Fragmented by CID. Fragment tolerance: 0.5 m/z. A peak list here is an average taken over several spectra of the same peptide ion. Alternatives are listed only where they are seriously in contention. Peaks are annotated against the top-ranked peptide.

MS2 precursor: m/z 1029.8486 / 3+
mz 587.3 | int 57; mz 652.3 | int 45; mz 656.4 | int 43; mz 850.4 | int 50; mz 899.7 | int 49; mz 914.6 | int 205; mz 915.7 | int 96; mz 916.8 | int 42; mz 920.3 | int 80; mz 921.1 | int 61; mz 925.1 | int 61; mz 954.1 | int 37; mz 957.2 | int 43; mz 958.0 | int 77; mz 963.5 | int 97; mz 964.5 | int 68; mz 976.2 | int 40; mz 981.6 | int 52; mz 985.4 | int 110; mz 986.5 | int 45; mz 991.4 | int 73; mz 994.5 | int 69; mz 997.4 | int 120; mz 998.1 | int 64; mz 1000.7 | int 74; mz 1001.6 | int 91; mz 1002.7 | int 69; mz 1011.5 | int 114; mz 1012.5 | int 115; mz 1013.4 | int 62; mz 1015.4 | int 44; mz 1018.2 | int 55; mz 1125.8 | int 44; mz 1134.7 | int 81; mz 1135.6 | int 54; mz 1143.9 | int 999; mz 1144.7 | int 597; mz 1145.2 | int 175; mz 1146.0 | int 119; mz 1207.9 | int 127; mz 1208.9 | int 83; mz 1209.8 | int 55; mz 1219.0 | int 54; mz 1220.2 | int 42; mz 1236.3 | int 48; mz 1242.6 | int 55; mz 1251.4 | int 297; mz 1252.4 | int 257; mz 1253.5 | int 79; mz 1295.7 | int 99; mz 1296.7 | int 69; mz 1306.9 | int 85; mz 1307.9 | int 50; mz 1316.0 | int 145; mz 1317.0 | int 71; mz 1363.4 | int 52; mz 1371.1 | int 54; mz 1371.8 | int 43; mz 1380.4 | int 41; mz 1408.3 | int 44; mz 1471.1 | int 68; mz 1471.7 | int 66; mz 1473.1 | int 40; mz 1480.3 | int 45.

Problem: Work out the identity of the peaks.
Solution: b5 at 587.3, y6 at 652.3, y15(2+) at 850.4, y24(3+) at 920.3, y25(3+) at 963.5, y20-H2O(2+) at 1134.7, y20(2+) at 1143.9, y21(2+) at 1207.9, y22(2+) at 1251.4, y12 at 1295.7, y12+i at 1296.7, y23-H2O(2+) at 1306.9, y23(2+) at 1316.0, b24(2+) at 1363.4

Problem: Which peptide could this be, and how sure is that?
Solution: VTEQESKPVQMMYQIGLFRVASMASEK
Estimated confidence: near certain, 99%

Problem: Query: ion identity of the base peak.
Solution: The signal at m/z 1143.9 is annotated y20(2+): the last 20 residues (PVQMMYQIGLFRVASMASEK), charge 2+.

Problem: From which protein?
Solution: Ovalbumin (SERPINB14, P01012), residues 201 to 227.

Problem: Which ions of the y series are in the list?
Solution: y6, y12, y15, y20, y21, y22, y23, y24 and y25.